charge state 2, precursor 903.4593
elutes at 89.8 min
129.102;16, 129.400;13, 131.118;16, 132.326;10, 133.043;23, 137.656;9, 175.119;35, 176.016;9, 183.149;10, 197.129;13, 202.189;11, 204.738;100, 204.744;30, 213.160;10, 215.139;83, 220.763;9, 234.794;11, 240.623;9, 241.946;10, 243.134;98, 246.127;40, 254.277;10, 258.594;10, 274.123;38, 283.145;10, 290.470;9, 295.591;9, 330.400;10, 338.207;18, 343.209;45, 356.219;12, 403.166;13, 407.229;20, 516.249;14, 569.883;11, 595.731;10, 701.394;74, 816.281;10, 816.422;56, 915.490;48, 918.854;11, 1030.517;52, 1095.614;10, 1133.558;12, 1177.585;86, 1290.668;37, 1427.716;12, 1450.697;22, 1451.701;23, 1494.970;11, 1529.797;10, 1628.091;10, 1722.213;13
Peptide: EILC[Carbamidomethyl]LFDVDGTVTPAR - confident
Modified residues: carbamidomethylation on C4
Molecular formula: C79H128N20O26S
Precursor mass error: +0.6 ppm
Backbone bonds with an ion: 10 of 15
Precursor neutral mass: 1804.904 Da
Fragment annotation:
175.119,y1+
343.209,y3+
701.394,y7+
816.422,y8+
915.490,y9+
1030.517,y10+
1177.585,y11+
1290.668,y12+
1450.697,y13+
243.134,b2+
356.219,b3+
516.249,b4+
338.207,b3-H2O+
215.139,a2+
246.127,LC[Carbamidomethyl]-CO internal
274.123,LC[Carbamidomethyl] internal
133.043,imm(C(cam))
1451.701,y13+ iso1

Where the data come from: Enzyme: trypsin. Recorded on Q Exactive.